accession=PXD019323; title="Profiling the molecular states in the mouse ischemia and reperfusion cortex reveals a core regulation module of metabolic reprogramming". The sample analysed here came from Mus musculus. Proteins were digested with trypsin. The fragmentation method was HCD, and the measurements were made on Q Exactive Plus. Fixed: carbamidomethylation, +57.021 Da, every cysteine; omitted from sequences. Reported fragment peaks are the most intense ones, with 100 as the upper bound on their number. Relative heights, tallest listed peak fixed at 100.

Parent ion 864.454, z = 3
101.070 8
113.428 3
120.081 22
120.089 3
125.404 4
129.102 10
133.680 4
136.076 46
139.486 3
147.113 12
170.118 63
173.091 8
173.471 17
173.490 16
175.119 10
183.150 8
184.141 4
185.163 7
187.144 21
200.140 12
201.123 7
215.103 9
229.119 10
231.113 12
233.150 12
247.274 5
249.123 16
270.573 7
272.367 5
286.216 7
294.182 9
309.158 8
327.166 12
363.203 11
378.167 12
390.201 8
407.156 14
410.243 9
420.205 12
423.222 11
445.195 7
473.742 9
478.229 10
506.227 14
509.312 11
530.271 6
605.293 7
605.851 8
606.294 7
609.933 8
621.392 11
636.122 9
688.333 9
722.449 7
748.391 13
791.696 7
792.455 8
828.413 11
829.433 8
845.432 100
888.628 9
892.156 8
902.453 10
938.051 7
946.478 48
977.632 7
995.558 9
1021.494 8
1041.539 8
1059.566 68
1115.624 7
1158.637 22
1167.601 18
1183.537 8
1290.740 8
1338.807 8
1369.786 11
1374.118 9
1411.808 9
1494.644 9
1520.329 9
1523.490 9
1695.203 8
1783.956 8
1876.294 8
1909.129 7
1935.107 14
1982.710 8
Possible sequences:
- VDYAGVTVDELGK(hib)VLTPTQVMNR 0.90
Molecular formula: C113H187N29O38S
Matched intensity: 41%
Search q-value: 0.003
Protein match: Phosphatidylethanolamine-binding protein 1 (Pebp1, P70296)
Position in protein: 27-49
Protein's organism: Mus musculus
Order not shown by the fragments: V1-D2, A4-G5, T7-K13, P17-V20, M21-N22
Identified fragments:
  845.432 y7
  1059.566 y9
  946.478 y8
  136.076 Imm-Y
  1158.637 y10
  407.156 DYAG internal
  506.227 b5
  327.166 PTQ internal
  420.205 y3
  378.167 b3
  423.222 y7^2
  828.413 y7-NH3
  175.119 y1
  478.229 a5
  473.742 y8^2
  688.333 b7-H2O
  215.103 b2
  309.158 PTQ-H2O internal
  1041.539 y9-H2O
  101.070 Imm-Q
  605.293 b6
  445.195 TVDE internal